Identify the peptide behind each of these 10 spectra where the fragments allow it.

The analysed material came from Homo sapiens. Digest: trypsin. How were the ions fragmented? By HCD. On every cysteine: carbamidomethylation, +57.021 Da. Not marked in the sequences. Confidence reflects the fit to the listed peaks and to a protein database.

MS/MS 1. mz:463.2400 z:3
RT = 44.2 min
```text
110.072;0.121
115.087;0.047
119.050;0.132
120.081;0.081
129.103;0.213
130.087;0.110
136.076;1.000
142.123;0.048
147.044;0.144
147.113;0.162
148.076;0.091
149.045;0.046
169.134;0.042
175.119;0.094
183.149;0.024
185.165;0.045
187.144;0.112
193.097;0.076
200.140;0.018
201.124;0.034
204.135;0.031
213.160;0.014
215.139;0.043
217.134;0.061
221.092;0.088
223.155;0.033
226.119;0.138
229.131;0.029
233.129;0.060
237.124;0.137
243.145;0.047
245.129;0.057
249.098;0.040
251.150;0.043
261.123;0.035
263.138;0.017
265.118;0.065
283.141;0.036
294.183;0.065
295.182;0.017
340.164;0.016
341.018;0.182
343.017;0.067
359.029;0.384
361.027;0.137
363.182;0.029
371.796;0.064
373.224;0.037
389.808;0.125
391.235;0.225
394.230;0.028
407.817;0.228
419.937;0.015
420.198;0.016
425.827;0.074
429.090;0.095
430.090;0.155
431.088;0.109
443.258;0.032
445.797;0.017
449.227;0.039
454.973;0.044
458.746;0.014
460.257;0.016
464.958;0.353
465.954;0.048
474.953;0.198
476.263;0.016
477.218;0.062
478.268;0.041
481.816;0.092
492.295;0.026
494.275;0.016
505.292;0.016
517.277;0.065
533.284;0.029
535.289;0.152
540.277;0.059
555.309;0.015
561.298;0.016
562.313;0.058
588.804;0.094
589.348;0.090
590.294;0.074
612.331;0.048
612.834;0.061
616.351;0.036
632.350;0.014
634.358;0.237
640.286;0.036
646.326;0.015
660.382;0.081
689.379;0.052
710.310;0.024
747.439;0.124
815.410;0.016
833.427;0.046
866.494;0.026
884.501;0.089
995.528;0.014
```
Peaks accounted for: 147.113 -> y(1), 294.183 -> y(2), 391.235 -> y(3), 478.268 -> y(4), 535.289 -> y(5), 634.358 -> y(6), 747.439 -> y(7), 884.501 -> y(8), 555.309 -> y(10) 2+, 612.331 -> y(12) 2+, 221.092 -> b(2), 640.286 -> b(6), 129.103 -> y(1)-H2O, 130.087 -> y(1)-NH3, 373.224 -> y(3)-H2O, 460.257 -> y(4)-H2O, 517.277 -> y(5)-H2O, 616.351 -> y(6)-H2O, 866.494 -> y(8)-H2O, 995.528 -> y(9)-NH3, 193.097 -> a(2), 283.141 -> int(GPQ), 340.164 -> int(GGPQ), 420.198 -> int(GPQH), 476.263 -> int(PQHI), 632.350 -> int(PQHIVG), 110.072 -> imm. H, 120.081 -> imm. F, 136.076 -> imm. Y, 612.834 -> y(12) 2+ M+1
Possible peptides:
1. YGGPQHIVGSPFK selected as M+1, 0.85
2. other, 0.15

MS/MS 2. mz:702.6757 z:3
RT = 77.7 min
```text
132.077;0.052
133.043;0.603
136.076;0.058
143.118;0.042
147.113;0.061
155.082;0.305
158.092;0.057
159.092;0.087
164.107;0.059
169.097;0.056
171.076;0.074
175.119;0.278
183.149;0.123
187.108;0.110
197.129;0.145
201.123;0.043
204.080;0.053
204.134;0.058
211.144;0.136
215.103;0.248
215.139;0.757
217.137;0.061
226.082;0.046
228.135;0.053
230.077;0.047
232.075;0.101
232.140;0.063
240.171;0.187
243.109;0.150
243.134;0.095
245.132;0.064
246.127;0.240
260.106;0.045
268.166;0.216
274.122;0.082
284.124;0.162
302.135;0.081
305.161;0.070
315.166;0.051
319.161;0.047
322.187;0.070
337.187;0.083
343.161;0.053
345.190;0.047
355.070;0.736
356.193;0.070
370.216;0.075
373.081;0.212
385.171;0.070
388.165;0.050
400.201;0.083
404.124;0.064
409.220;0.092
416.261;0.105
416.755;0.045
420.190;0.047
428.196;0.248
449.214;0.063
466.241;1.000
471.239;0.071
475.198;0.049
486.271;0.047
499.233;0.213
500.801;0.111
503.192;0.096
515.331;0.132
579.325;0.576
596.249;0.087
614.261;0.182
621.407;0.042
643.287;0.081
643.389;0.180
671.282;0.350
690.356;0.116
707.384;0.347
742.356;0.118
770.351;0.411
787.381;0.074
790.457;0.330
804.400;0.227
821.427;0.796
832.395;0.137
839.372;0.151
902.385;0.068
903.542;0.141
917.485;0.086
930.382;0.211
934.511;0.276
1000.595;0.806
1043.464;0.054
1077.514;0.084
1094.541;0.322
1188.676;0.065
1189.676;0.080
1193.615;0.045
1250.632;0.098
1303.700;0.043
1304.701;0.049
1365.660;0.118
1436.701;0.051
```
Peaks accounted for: 175.119 -> y(1), 322.187 -> y(2), 409.220 -> y(3), 466.241 -> y(4), 579.325 -> y(5), 707.384 -> y(6), 821.427 -> y(7), 934.511 -> y(8), 1094.541 -> y(9), 1193.615 -> y(10), 1250.632 -> y(11), 1365.660 -> y(12), 1436.701 -> y(13), 243.134 -> b(2), 158.092 -> y(1)-NH3, 305.161 -> y(2)-NH3, 449.214 -> y(4)-NH3, 690.356 -> y(6)-NH3, 345.190 -> y(6)-H2O 2+, 804.400 -> y(7)-NH3, 917.485 -> y(8)-NH3, 1077.514 -> y(9)-NH3, 215.139 -> a(2), 268.166 -> int(IPG), 343.161 -> int(AN(+0.98)GV), 356.193 -> int(INQ), 388.165 -> int(CIN), 404.124 -> int(CAN(+0.98)G), 428.196 -> int(PGIC), 499.233 -> int(PGICA), 614.261 -> int(PGICAN(+0.98)), 133.043 -> imm. C(cam)
Possible peptides:
1. EIPGICAN(+0.98)GVCINQIGSFR, 0.99

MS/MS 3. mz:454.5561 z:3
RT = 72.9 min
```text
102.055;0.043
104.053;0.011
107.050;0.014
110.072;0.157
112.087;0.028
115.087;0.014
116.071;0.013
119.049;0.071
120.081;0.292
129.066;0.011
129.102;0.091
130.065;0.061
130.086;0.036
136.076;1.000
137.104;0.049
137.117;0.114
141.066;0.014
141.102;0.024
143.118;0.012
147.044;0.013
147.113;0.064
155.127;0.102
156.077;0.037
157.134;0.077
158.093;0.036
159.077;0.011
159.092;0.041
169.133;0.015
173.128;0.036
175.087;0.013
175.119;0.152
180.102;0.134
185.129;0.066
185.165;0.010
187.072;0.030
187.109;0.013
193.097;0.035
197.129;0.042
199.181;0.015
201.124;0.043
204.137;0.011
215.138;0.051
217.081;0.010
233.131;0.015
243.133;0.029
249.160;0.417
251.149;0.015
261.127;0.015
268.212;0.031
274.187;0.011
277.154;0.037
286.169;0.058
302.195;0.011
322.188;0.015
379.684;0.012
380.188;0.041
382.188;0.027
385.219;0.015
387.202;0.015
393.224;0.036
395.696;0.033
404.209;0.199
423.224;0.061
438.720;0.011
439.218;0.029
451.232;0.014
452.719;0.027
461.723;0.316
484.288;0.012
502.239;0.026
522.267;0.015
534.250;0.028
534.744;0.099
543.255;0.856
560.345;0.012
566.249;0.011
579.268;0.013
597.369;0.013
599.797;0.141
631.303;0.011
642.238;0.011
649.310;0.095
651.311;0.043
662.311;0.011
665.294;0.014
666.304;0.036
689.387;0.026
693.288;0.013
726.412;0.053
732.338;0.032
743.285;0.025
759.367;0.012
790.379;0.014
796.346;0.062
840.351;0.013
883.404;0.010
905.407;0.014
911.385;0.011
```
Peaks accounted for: 175.119 -> y(1), 393.224 -> y(3), 522.267 -> y(4), 651.311 -> y(5), 404.209 -> y(6) 2+, 461.723 -> y(7) 2+, 543.255 -> y(8) 2+, 599.797 -> y(9) 2+, 277.154 -> b(2), 158.093 -> y(1)-NH3, 790.379 -> y(6)-NH3, 395.696 -> y(6)-NH3 2+, 905.407 -> y(7)-NH3, 452.719 -> y(7)-H2O 2+, 534.250 -> y(8)-H2O 2+, 534.744 -> y(8)-NH3 2+, 249.160 -> a(2), 102.055 -> imm. E, 112.087 -> imm. R-NH3, 120.081 -> imm. F, 136.076 -> imm. Y
Possible peptides:
1. YIYN(+0.98)REEFAR, 0.99

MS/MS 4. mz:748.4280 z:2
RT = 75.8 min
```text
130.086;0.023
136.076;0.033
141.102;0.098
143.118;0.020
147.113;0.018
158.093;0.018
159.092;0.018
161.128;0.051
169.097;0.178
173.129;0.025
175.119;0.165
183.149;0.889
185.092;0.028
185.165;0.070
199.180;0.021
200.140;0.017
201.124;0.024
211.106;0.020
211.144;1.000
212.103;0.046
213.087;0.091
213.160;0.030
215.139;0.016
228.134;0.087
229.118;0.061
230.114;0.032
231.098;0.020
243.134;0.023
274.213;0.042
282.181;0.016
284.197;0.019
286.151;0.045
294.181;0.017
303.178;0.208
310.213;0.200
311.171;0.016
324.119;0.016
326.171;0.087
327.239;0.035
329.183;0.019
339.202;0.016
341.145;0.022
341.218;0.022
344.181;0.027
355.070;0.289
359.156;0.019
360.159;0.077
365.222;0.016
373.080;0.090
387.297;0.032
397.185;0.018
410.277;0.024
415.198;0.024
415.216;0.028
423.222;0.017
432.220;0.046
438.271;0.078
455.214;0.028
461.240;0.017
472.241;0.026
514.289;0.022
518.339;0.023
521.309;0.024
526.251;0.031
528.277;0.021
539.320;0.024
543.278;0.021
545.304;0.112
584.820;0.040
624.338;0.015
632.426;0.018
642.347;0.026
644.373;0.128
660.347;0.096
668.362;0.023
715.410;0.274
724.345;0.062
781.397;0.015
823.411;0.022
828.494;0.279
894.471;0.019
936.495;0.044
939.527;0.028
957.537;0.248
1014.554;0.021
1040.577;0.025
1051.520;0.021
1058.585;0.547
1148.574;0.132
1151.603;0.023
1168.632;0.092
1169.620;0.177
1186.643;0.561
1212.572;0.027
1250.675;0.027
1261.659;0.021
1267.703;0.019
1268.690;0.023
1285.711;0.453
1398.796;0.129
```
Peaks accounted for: 175.119 -> y(1), 303.178 -> y(2), 432.220 -> y(3), 545.304 -> y(4), 644.373 -> y(5), 715.410 -> y(6), 828.494 -> y(7), 957.537 -> y(8), 1058.585 -> y(9), 1186.643 -> y(10), 1285.711 -> y(11), 1398.796 -> y(12), 211.144 -> b(2), 310.213 -> b(3), 438.271 -> b(4), 539.320 -> b(5), 668.362 -> b(6), 158.093 -> y(1)-NH3, 286.151 -> y(2)-NH3, 415.198 -> y(3)-NH3, 528.277 -> y(4)-NH3, 939.527 -> y(8)-H2O, 1040.577 -> y(9)-H2O, 1168.632 -> y(10)-H2O, 1169.620 -> y(10)-NH3, 584.820 -> y(10)-H2O 2+, 1267.703 -> y(11)-H2O, 1268.690 -> y(11)-NH3, 521.309 -> b(5)-H2O, 183.149 -> a(2), 410.277 -> a(4), 185.165 -> int(LV-CO), 200.140 -> int(VQ-CO), 212.103 -> int(QT-H2O), 213.087 -> int(TE-H2O), 213.160 -> int(LV), 215.139 -> int(EL-CO), 228.134 -> int(VQ), 230.114 -> int(QT), 231.098 -> int(TE), 243.134 -> int(EL), 284.197 -> int(LAV), 311.171 -> int(VQT-H2O), 326.171 -> int(TEL-H2O), 329.183 -> int(VQT), 341.145 -> int(QTE-H2O), 341.218 -> int(LVQ), 344.181 -> int(TEL), 359.156 -> int(QTE), 415.216 -> int(TELA), 472.241 -> int(QTEL)
Possible peptides:
1. PLVQTELAVLEQR, 0.99

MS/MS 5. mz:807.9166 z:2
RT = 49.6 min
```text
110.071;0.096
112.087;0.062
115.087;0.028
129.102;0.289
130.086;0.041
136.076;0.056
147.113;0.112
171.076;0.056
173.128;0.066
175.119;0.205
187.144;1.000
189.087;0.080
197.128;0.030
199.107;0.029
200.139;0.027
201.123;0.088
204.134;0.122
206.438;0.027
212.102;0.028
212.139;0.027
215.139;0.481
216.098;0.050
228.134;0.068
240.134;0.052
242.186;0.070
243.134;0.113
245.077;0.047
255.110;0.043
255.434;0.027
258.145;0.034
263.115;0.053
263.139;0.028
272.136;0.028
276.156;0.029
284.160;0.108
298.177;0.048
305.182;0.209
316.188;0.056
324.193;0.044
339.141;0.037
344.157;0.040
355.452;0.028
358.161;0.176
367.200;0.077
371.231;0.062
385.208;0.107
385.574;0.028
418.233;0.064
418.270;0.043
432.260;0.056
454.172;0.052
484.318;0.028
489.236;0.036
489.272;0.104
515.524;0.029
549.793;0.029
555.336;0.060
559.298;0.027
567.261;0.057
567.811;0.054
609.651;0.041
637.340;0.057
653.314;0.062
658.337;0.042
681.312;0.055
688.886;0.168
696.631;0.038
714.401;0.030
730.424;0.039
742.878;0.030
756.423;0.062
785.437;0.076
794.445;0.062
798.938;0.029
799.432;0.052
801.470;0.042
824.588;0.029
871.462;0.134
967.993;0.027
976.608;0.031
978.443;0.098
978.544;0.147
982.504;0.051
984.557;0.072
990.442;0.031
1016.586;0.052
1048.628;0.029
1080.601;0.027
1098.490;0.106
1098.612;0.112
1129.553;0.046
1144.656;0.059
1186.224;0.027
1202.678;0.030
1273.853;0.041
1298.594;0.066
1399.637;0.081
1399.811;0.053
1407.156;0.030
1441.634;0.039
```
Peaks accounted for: 147.113 -> y(1), 204.134 -> y(2), 305.182 -> y(3), 418.270 -> y(4), 215.139 -> b(2), 316.188 -> b(3), 129.102 -> y(1)-H2O, 130.086 -> y(1)-NH3, 197.128 -> b(2)-H2O, 298.177 -> b(3)-H2O, 385.208 -> b(4)-H2O, 187.144 -> a(2), 339.141 -> int(SNH), 110.071 -> imm. H
Possible peptides:
1. TITSLN(+0.98)LDSNHITGK, 0.50
2. TITSLNLDSN(+0.98)HITGK, 0.40
Too few site-determining ions to place the modification firmly.

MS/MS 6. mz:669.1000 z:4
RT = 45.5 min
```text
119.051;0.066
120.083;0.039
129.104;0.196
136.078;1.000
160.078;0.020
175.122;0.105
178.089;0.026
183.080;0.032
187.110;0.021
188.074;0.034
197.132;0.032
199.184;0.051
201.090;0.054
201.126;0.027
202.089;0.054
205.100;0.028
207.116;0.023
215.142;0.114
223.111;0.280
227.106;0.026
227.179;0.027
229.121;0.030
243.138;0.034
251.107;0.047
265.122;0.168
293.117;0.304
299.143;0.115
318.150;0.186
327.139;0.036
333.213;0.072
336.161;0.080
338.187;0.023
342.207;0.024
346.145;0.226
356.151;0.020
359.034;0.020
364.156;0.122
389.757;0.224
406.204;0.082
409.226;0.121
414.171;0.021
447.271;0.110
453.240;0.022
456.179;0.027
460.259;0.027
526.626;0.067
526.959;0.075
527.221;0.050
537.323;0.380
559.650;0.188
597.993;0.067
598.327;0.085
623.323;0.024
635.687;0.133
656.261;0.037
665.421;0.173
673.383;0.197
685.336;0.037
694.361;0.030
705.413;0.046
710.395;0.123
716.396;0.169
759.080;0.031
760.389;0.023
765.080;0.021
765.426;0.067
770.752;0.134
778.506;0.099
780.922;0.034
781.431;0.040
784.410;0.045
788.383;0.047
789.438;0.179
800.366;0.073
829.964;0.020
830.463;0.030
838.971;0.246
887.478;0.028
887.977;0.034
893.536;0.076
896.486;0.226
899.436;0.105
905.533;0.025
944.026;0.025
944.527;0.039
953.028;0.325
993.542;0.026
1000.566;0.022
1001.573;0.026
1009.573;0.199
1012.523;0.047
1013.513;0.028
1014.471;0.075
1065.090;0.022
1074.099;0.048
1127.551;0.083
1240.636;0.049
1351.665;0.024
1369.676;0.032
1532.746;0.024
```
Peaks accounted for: 175.122 -> y(1), 338.187 -> y(2), 409.226 -> y(3), 537.323 -> y(4), 665.421 -> y(5), 333.213 -> y(5) 2+, 778.506 -> y(6), 389.757 -> y(6) 2+, 893.536 -> y(7), 447.271 -> y(7) 2+, 789.438 -> y(14) 2+, 526.626 -> y(14) 3+, 838.971 -> y(15) 2+, 559.650 -> y(15) 3+, 896.486 -> y(16) 2+, 597.993 -> y(16) 3+, 953.028 -> y(17) 2+, 635.687 -> y(17) 3+, 1009.573 -> y(18) 2+, 673.383 -> y(18) 3+, 1074.099 -> y(19) 2+, 716.396 -> y(19) 3+, 770.752 -> y(20) 3+, 201.090 -> b(2), 364.156 -> b(3), 527.221 -> b(4), 656.261 -> b(5), 780.922 -> y(14)-NH3 2+, 829.964 -> y(15)-H2O 2+, 830.463 -> y(15)-NH3 2+, 887.478 -> y(16)-H2O 2+, 887.977 -> y(16)-NH3 2+, 944.026 -> y(17)-H2O 2+, 1000.566 -> y(18)-H2O 2+, 1065.090 -> y(19)-H2O 2+, 183.080 -> b(2)-H2O, 346.145 -> b(3)-H2O, 336.161 -> a(3), 197.132 -> int(VP), 199.184 -> int(IL-CO), 201.126 -> int(LD-CO), 215.142 -> int(EI-CO), 223.111 -> int(SY-CO), 227.179 -> int(IL), 229.121 -> int(LD), 243.138 -> int(EI), 251.107 -> int(SY), 265.122 -> int(YE-CO), 293.117 -> int(YE), 299.143 -> int(YY-CO), 327.139 -> int(YY), 342.207 -> int(ILD), 406.204 -> int(YEI), 414.171 -> int(SYY), 136.078 -> imm. Y, 526.959 -> y(14) 3+ M+1, 598.327 -> y(16) 3+ M+1, 944.527 -> y(17)-H2O 2+ M+1
Possible peptides:
1. (+42.01)-ASYYEILDVPRSASADDIKKAYR, 0.99

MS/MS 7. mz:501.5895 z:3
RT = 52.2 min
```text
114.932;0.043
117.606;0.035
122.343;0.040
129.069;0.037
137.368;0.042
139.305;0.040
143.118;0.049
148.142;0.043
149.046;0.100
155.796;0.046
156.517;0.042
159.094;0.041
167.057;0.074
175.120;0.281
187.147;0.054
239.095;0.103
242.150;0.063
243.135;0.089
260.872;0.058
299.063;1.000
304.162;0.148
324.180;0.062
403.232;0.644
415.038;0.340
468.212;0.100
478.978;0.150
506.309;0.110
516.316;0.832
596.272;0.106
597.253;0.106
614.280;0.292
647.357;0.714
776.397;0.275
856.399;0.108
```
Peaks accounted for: 175.120 -> y(1), 304.162 -> y(2), 403.232 -> y(3), 516.316 -> y(4), 647.357 -> y(5), 324.180 -> y(5) 2+, 776.397 -> y(6), 242.150 -> b(2), 614.280 -> b(5), 856.399 -> b(7), 468.212 -> b(4)-NH3, 596.272 -> b(5)-H2O, 597.253 -> b(5)-NH3, 243.135 -> int(EL)
Possible peptides:
1. QLQDELEMLVER, 0.99

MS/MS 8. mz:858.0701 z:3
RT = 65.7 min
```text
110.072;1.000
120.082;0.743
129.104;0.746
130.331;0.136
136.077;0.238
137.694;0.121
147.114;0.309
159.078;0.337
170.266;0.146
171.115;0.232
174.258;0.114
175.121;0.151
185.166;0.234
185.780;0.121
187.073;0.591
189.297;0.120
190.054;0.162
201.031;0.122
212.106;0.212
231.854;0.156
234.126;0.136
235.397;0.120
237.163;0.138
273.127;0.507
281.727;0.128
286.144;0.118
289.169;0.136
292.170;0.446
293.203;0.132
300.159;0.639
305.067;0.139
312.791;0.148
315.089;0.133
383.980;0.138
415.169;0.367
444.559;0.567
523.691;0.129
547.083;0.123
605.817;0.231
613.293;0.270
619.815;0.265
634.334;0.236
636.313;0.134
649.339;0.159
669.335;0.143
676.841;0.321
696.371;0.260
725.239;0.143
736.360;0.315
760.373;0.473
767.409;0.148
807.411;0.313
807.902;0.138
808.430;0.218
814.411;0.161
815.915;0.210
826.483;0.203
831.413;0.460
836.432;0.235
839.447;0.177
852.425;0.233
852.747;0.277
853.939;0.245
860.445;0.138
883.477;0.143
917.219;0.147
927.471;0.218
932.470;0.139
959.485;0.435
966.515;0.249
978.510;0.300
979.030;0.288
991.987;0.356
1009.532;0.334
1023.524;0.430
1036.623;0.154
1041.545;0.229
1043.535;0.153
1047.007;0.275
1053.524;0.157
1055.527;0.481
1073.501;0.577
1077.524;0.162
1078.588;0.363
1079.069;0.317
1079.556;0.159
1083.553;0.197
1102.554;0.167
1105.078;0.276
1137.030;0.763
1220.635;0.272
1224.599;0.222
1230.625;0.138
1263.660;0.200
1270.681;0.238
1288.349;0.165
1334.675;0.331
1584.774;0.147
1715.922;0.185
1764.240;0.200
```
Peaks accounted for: 175.121 -> y(1), 1073.501 -> y(9), 1137.030 -> y(18) 2+, 187.073 -> b(2), 300.159 -> b(3), 159.078 -> a(2), 110.072 -> imm. H, 120.082 -> imm. F, 136.077 -> imm. Y
Possible peptides:
1. DAIYKEFSFHNFNQAFGFM(+15.99)SR, 0.60
2. other, 0.40

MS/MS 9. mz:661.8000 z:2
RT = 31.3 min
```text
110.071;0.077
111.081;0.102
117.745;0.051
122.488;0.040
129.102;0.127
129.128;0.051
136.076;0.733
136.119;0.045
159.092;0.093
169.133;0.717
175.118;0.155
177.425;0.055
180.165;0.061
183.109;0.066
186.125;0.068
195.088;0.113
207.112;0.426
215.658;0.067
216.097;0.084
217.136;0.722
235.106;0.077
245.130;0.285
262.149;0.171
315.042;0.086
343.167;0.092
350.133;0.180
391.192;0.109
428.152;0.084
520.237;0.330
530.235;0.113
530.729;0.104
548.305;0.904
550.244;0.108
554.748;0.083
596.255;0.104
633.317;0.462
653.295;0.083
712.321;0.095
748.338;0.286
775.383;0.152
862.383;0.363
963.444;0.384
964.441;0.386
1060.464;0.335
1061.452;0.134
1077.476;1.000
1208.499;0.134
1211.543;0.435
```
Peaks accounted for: 175.118 -> y(1), 262.149 -> y(2), 391.192 -> y(3), 520.237 -> y(4), 633.317 -> y(5), 748.338 -> y(6), 862.383 -> y(7), 963.444 -> y(8), 1077.476 -> y(9), 1208.499 -> y(10), 245.130 -> b(2), 1060.464 -> b(9), 530.235 -> y(9)-H2O 2+, 530.729 -> y(9)-NH3 2+, 596.255 -> y(10)-NH3 2+, 217.136 -> a(2), 216.097 -> int(NT), 964.441 -> y(8) M+1
Possible peptides:
1. LMNTNDLEESR selected as M+1, 0.85
2. LMN(+0.98)TNDLEESR, 0.05
Deamidation and a 13C precursor both add about 1 Da.

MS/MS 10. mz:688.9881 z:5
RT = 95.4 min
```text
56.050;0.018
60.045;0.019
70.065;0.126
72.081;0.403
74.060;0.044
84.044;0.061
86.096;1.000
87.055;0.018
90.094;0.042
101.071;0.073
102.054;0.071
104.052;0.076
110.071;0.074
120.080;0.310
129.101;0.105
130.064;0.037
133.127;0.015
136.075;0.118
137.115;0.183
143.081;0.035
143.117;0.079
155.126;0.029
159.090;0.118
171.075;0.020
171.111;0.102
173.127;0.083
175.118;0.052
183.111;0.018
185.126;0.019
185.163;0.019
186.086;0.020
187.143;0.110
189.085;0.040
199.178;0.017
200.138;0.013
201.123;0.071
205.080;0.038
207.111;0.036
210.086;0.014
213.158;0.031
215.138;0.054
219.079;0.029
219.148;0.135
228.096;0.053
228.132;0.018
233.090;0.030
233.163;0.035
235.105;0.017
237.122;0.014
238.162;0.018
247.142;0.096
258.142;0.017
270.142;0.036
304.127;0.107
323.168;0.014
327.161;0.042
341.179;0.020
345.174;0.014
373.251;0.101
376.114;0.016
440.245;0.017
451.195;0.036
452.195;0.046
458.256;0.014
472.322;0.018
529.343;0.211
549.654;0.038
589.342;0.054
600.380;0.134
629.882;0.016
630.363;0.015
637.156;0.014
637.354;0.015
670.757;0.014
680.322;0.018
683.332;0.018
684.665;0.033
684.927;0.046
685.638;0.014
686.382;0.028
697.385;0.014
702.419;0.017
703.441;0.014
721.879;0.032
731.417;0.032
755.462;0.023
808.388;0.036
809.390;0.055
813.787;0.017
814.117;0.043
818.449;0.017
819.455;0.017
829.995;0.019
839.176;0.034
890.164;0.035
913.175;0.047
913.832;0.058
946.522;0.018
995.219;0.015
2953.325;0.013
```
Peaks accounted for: 175.118 -> y(1), 373.251 -> y(3), 472.322 -> y(4), 529.343 -> y(5), 600.380 -> y(6), 731.417 -> y(7), 818.449 -> y(8), 813.787 -> y(21) 3+, 913.175 -> y(24) 3+, 995.219 -> y(26) 3+, 171.111 -> b(2), 258.142 -> b(3), 458.256 -> b(5), 341.179 -> b(4)-H2O, 440.245 -> b(5)-H2O, 686.382 -> b(7)-H2O, 143.117 -> a(2), 171.075 -> int(ST-H2O), 173.127 -> int(TV-CO), 183.111 -> int(TV-H2O), 186.086 -> int(AN), 189.085 -> int(ST), 200.138 -> int(NL-CO), 201.123 -> int(TV), 207.111 -> int(FS-CO), 219.079 -> int(SM), 219.148 -> int(VF-CO), 228.132 -> int(NL), 235.105 -> int(FS), 247.142 -> int(VF), 345.174 -> int(GSTV), 60.045 -> imm. S, 72.081 -> imm. V, 74.060 -> imm. T, 84.044 -> imm. E-H2O, 86.096 -> imm. L/I, 87.055 -> imm. N, 102.054 -> imm. E, 104.052 -> imm. M, 120.080 -> imm. F, 136.075 -> imm. Y, 159.090 -> imm. W, 814.117 -> y(21) 3+ M+1, 819.455 -> y(8) M+1
Possible peptides:
1. LGSTVFVANLDYKVGWKKLKEVFSMAGVVVR, 0.90